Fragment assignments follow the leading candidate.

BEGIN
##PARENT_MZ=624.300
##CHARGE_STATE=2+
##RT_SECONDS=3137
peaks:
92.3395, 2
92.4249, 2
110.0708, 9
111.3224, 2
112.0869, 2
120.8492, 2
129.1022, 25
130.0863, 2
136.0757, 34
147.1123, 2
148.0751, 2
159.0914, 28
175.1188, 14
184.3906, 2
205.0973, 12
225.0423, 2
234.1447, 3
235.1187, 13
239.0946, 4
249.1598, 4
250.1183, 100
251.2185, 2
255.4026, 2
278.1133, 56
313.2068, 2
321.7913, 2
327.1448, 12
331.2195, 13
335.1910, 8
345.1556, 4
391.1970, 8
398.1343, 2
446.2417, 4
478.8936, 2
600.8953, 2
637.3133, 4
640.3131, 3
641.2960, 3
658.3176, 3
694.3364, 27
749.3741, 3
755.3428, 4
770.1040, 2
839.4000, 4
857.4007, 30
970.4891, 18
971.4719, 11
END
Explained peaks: 250.1183: a2, 278.1133: b2, 136.0757: Imm-Y, 857.4007: y9, 694.3364: y8, 129.1022: y1-H2O, 970.4891: y10, 335.1910: y3, 391.1970: b3, 755.3428: b7, 637.3133: y7, 234.1447: y2, 147.1123: y1, 130.0863: y1-NH3
First choice: [Carbamidomethyl]-GYLYGSGSATSK [70%]

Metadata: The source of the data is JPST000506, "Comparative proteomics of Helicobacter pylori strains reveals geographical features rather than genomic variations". Bacterial cell lysates digested with trypsin, with phosphopeptide analysis; LC-MS/MS on Q Exactive and TripleTOF 5600 instruments. Proteins were digested with trypsin.